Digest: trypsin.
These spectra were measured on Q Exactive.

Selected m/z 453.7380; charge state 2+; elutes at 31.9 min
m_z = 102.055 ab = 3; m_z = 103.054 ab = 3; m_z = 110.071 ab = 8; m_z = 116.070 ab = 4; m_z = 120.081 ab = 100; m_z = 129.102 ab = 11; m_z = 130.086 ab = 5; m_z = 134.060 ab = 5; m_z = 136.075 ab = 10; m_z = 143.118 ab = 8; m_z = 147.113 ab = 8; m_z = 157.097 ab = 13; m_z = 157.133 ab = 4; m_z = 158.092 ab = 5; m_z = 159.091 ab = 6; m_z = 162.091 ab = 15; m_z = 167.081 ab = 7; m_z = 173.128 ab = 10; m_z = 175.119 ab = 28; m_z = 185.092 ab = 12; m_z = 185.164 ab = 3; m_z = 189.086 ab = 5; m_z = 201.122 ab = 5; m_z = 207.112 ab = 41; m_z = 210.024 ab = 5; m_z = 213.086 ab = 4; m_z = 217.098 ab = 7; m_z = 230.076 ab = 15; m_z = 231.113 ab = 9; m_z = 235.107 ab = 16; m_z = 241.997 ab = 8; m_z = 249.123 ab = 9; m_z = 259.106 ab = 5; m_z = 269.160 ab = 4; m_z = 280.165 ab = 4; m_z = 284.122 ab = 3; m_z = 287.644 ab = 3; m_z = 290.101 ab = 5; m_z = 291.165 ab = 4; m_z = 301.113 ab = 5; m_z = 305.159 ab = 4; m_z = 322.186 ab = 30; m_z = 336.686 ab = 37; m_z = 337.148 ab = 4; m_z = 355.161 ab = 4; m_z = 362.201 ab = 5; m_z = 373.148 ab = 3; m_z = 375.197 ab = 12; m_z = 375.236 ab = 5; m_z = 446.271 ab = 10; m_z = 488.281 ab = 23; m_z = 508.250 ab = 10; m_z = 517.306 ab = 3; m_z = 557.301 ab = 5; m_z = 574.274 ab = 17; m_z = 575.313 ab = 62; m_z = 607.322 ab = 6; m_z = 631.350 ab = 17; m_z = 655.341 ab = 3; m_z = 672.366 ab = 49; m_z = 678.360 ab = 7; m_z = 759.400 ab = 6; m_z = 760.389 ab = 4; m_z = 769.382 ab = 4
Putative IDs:
1) FSPSLAER (very high, 99%)
Modified residues: none
Measured neutral mass: 905.461 Da
Fragment ions: imm. F 120.08, y5 575.31, y6 672.37, a2 207.11, y6++ 336.69, y1 175.12, y4 488.28, b2 235.11, int SP-CO 157.10, int SP 185.09, y3 375.20, int SL-CO 173.13, int SP-H2O 167.08, b2-H2O 217.10, y7 759.40, int SL 201.12, y1-NH3 158.09, y5-H2O 557.30, y6-NH3 655.34, imm. E 102.06